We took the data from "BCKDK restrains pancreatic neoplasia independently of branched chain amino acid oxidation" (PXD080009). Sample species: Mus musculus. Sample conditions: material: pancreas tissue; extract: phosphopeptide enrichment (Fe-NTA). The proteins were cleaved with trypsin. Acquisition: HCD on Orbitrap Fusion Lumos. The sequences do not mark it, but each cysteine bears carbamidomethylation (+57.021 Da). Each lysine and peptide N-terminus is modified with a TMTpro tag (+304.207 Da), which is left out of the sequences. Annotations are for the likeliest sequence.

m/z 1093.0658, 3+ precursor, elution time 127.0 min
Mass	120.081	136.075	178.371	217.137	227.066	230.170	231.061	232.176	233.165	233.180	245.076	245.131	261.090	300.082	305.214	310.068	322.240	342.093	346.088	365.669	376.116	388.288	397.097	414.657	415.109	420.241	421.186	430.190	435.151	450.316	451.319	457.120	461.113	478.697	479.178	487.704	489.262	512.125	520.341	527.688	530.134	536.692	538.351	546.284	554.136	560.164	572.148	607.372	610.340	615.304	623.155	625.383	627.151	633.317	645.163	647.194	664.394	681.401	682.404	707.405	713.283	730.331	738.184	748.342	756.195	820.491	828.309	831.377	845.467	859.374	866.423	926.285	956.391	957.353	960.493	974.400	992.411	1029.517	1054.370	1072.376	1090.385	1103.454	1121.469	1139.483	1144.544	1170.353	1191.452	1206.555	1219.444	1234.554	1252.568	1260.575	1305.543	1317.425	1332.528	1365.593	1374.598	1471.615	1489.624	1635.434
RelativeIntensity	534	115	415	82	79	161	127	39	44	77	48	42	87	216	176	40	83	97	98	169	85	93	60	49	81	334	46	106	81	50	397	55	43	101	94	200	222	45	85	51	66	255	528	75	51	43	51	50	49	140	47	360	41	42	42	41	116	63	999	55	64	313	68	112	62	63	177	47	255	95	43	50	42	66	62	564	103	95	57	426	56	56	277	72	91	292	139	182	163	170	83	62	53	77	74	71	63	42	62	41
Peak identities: {"451.319": "y1+ +K", "538.351": "y2+ +S", "625.383": "y3+ +S", "682.404": "y4+ +G", "845.467": "y5+ +Y", "960.493": "y6+ +D", "420.241": "b1+ +D", "926.285": "b5+", "1170.353": "b7+ +ED", "1317.425": "b8+ +F", "520.341": "y2-H2O+", "607.372": "y3-H2O+", "664.394": "y4-H2O+", "1029.517": "y7-H3PO4+", "1144.544": "y8-H3PO4+", "1374.598": "y10-H3PO4+", "1489.624": "y11-H3PO4+", "489.262": "b2-H3PO4+", "546.284": "b3-H3PO4+", "713.283": "b4-H3PO4+", "828.309": "b5-H3PO4+", "957.353": "b6-H3PO4+", "1072.376": "b7-H3PO4+", "1219.444": "b8-H3PO4+", "1332.528": "b9-H3PO4+", "217.137": "internal LM-CO", "227.066": "internal DE-H2O", "231.061": "internal DD", "245.076": "internal DE", "245.131": "internal LM", "261.090": "internal ME", "346.088": "internal DDD", "376.116": "internal MED", "461.113": "internal DDDD", "120.081": "immonium F", "136.075": "immonium Y", "305.214": "cleaved tag"}
Sequence: DS[+79.9663]GS[+79.9663]DEDFLMEDDDDS[+79.9663]DYGSSK
Match probability: 98%
Mods: phosphorylation on S2, phosphorylation on S4 and phosphorylation on S16
Precursor mass error: -1.0 ppm
Explained intensity: 51%
Bond coverage: 10 of 21
Protein match: Nuclear ubiquitous casein and cyclin-dependent kinase substrate 1 (Nucks1, Q80XU3)
Observed mass: 3276.176 Da